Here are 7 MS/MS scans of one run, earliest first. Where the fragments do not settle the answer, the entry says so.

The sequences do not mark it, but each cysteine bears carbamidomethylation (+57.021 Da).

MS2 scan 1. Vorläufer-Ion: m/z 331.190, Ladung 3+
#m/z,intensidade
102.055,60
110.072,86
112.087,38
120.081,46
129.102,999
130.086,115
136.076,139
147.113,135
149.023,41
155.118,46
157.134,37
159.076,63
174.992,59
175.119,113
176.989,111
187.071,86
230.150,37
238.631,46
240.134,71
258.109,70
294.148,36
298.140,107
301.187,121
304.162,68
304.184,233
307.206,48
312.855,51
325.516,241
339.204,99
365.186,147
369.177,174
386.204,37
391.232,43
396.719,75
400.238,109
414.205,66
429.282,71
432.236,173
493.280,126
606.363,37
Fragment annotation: {"y_1-H2O": 129.102, "p-NH3+++": 325.516, "b_4-NH3": 369.177, "y_8++": 432.236, "y_3": 365.186, "y_1": 147.113, "y_4": 493.280, "y_3-CH4SO": 301.187, "y_1-NH3": 130.086, "y_8-CH4SO++": 400.238, "b_3-NH3": 298.140, "y_6++": 339.204, "y_7++": 396.719, "y_4-CH4SO": 429.282, "internal ADA": 258.109, "y_6-CH4SO++": 307.206, "y_4-NH3++": 238.631, "b_4": 386.204, "y_2-CH4SO": 230.150, "y_5": 606.363, "y_2": 294.148}
Rank 1: KADALKAM[Oxidation]K (90%)
PTMs: oxidation on M8 | Molecular formula: C42H78N12O13S | Theoretical neutral mass: 990.5532 Da | Precursor neutral mass: 990.548 Da

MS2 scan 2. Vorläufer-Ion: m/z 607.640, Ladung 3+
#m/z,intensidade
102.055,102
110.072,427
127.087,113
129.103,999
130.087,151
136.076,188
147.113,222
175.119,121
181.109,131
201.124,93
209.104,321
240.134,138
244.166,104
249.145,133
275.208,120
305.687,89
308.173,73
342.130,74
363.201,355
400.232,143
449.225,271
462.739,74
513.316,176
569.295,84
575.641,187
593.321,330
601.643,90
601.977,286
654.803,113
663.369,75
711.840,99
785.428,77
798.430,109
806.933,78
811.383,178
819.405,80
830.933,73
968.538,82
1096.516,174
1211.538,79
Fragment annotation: {"y_1-H2O": 129.103, "b_6++": 363.201, "b_8++": 449.225, "y_1": 147.113, "Imm-Y": 136.076, "y_6": 811.383, "b_4": 513.316, "y_9": 1096.516, "y_1-NH3": 130.087, "b_3": 400.232, "y_2": 275.208, "y_11++": 654.803, "Imm-E": 102.055, "b_5++": 305.687, "y_10": 1211.538, "y_7++": 462.739}
Rank 1: RKDLPN[Deamidated]GDIDEYEKK (99%)
PTMs: deamidation on N6 | Molecular formula: C78H125N21O29 | Theoretical neutral mass: 1819.8952 Da | Precursor neutral mass: 1819.898 Da

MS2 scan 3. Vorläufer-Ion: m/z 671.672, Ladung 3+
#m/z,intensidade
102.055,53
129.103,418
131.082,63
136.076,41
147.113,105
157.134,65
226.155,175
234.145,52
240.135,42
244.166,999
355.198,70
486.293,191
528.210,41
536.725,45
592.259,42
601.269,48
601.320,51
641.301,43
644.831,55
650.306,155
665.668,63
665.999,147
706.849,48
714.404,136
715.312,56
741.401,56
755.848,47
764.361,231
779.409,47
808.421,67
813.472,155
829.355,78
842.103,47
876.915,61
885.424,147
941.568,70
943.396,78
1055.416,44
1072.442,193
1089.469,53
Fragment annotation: {"y_2": 244.166, "y_1-H2O": 129.103, "b_13++": 764.361, "b_9": 1072.442, "y_4": 486.293, "y_2-H2O": 226.155, "y_7": 813.472, "b_11++": 650.306, "b_15++": 885.424, "p-NH3+++": 665.999, "y_6": 714.404, "y_1": 147.113, "b_8": 943.396, "b_7": 829.355, "y_3-H2O": 355.198, "y_8": 941.568, "p-H2O+++": 665.668, "b_15-NH3++": 876.915, "b_6": 715.312, "Imm-E": 102.055, "y_5": 601.320, "b_12++": 706.849, "b_5": 601.269, "b_13-NH3++": 755.848, "b_9++": 536.725, "b_9-NH3": 1055.416, "b_11-H2O++": 641.301, "b_10-NH3++": 592.259, "b_9-NH3++": 528.210}
Rank 1: SRENNNNNEKVLDLEPK (99%)
PTMs: none | Molecular formula: C82H137N27O32 | Theoretical neutral mass: 2011.9923 Da | Precursor neutral mass: 2011.994 Da

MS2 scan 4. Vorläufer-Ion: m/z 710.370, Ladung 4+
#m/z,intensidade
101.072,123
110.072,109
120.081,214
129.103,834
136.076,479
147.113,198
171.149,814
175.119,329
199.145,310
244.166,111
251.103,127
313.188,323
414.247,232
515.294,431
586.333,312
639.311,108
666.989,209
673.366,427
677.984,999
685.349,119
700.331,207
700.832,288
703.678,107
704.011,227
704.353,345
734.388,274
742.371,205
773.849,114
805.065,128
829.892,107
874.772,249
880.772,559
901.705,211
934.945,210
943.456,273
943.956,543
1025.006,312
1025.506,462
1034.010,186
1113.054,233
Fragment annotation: {"a_2": 171.149, "y_27+++": 880.772, "b_21-NH3++": 1025.506, "y_5": 515.294, "y_7": 673.366, "y_1": 175.119, "b_3": 313.188, "b_21-H2O++": 1025.006, "y_6": 586.333, "b_2": 199.145, "y_23++": 1113.054, "y_4": 414.247, "y_23+++": 742.371, "b_21++": 1034.010, "y_25+++": 805.065, "Imm-H": 110.072}
Rank 1: VVNITSPGHDASSRSPTTTASVSATAAPR (90%)
PTMs: none | Molecular formula: C117H196N38O44 | Theoretical neutral mass: 2837.4268 Da | Precursor neutral mass: 2837.451 Da

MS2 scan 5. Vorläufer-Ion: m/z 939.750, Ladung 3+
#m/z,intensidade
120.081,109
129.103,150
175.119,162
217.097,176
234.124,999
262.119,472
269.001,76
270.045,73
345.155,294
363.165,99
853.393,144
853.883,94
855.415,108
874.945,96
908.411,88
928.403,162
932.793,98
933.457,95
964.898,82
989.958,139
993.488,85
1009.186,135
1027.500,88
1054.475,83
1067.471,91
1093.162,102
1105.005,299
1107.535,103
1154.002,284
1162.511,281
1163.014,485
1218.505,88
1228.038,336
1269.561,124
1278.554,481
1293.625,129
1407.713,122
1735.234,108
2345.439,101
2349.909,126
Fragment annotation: {"a_2": 234.124, "y_19++ isotope": 1163.014, "y_21++": 1278.554, "b_2": 262.119, "y_20++": 1228.038, "y_18++": 1105.005, "b_3-H2O": 345.155, "y_19-NH3++": 1154.002, "y_19++": 1162.511, "y_1-H2O": 129.103, "y_13++": 853.393, "y_16++": 989.958, "y_21-H2O++": 1269.561, "Imm-F": 120.081, "b_3": 363.165, "y_17++": 1054.475}
Rank 1: NFTMDTESSVYNFEGEDYREKQK (90%)
PTMs: none | Molecular formula: C121H177N31O45S | Theoretical neutral mass: 2816.2236 Da | Precursor neutral mass: 2816.228 Da

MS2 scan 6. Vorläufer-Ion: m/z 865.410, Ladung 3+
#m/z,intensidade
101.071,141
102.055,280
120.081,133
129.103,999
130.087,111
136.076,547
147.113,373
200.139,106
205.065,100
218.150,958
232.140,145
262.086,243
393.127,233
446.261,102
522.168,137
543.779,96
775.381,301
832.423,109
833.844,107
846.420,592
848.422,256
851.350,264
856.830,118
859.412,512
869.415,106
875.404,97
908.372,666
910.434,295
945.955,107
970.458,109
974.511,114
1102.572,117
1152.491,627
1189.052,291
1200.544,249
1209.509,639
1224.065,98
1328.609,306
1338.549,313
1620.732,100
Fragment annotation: {"y_1-H2O": 129.103, "y_2": 218.150, "y_8": 846.420, "Imm-Y": 136.076, "p-H2O+++": 859.412, "y_1": 147.113, "b_11": 1328.609, "y_7": 775.381, "b_15++": 910.434, "b_20++": 1189.052, "Imm-E": 102.055, "b_10": 1200.544, "Imm-Q": 101.071, "Imm-F": 120.081, "y_9": 974.511, "y_1-NH3": 130.087, "b_8": 970.458, "b_16++": 945.955, "y_2-H2O": 200.139, "b_7": 869.415, "y_4": 446.261, "b_13": 1620.732, "y_10-NH3++": 543.779}
Rank 1: SSEFYRVTTEQYQ[Deamidated]KAAEEVEAK (75%) or SSEFYRVTTEQ[Deamidated]YQKAAEEVEAK (20%)
Same sequence; the site is what is uncertain.
Precursor neutral mass: 2593.208 Da

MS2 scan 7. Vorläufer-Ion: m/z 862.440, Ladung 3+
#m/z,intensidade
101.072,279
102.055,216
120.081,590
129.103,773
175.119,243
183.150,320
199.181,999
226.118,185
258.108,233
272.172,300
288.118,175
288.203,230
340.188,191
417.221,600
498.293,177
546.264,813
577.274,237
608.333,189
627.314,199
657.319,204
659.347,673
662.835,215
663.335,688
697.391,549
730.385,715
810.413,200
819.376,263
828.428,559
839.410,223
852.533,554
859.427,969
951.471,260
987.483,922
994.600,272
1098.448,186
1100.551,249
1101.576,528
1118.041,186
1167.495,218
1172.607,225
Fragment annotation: {"y_8": 859.427, "y_9": 987.483, "y_5": 546.264, "y_7": 730.385, "y_6": 659.347, "y_4": 417.221, "b_9": 828.428, "b_8": 697.391, "Imm-Q": 101.072, "y_1": 175.119, "internal QE": 258.108, "Imm-E": 102.055, "b_9-H2O": 810.413, "b_5": 498.293}
Rank 1: PSSLLGAAMPASTSAAALQEALENAGR selected as M+1 (90%)
PTMs: none | Molecular formula: C108H182N32O39S | Theoretical neutral mass: 2583.2963 Da | Precursor neutral mass: 2584.298 Da (M+1 peak)

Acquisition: Species sampled: Homo sapiens. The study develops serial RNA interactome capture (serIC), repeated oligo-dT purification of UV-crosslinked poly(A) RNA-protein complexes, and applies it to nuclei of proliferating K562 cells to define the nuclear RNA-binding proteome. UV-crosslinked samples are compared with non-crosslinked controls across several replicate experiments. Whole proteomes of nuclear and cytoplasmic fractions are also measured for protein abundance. The sample: strain: K562; material: nuclear fraction; extract: total protein; method: nanoLC-MS/MS Q Exactive Plus, data-dependent. Digestion protease: trypsin. The method of fragmentation was HCD.